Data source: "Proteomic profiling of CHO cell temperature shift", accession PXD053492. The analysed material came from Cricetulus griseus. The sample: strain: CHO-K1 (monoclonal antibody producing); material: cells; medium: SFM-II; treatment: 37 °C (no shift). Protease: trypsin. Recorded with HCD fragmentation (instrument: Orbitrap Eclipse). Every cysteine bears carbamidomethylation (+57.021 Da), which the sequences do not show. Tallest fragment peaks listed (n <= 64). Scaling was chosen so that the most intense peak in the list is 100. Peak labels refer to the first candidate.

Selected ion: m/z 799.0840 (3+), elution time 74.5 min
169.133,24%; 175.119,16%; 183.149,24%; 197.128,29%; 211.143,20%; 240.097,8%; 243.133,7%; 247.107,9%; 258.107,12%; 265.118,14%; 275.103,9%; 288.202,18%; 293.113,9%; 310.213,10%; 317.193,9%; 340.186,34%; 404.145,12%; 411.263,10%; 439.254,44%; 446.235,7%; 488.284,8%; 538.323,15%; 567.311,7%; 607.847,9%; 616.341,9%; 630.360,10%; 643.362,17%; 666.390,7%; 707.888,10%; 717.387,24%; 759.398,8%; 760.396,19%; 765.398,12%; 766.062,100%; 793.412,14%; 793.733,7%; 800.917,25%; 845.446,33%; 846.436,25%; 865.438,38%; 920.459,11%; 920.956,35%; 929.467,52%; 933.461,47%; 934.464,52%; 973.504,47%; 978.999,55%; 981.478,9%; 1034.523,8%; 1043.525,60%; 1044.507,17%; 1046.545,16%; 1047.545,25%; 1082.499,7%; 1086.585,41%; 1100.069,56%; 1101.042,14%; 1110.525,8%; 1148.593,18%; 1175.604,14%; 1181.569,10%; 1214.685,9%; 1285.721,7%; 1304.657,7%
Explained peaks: 175.119 -> y1 | 288.202 -> y2 | 488.284 -> y4 | 616.341 -> y5 | 717.387 -> y6 | 845.446 -> y7 | 973.504 -> y8 | 1086.585 -> y9 | 1214.685 -> y10 | 607.847 -> y10 2+ | 1285.721 -> y11 | 643.362 -> y11 2+ | 707.888 -> y12 2+ | 765.398 -> y13 2+ | 800.917 -> y14 2+ | 865.438 -> y15 2+ | 929.467 -> y16 2+ | 978.999 -> y17 2+ | 1043.525 -> y18 2+ | 1100.069 -> y19 2+ | 1148.593 -> y20 2+ | 766.062 -> y20 3+ | 197.128 -> b2 | 310.213 -> b3 | 439.254 -> b4 | 538.323 -> b5 | 666.390 -> b6 | 981.478 -> b9 | 1110.525 -> b10 | 1181.569 -> b11 | 920.459 -> y16-H2O 2+ | 920.956 -> y16-NH3 2+ | 1034.523 -> y18-H2O 2+ | 169.133 -> a2 | 411.263 -> a4 | 793.412 -> parent-NH3 3+ | 183.149 -> PL-CO internal | 211.143 -> PL internal | 240.097 -> QE-H2O internal | 243.133 -> LE internal | 258.107 -> QE internal | 340.186 -> PLE internal | 567.311 -> PLEVQ internal
Peptide: VPLEVQEADEAKLQQTQAELR 99%
Chemical formula: C102H171N29O37
Calculated monoisotopic mass: 2394.2391 Da
Bond coverage: 19 of 20
Measured neutral mass: 2394.230 Da
Order taken from the database: A18-E19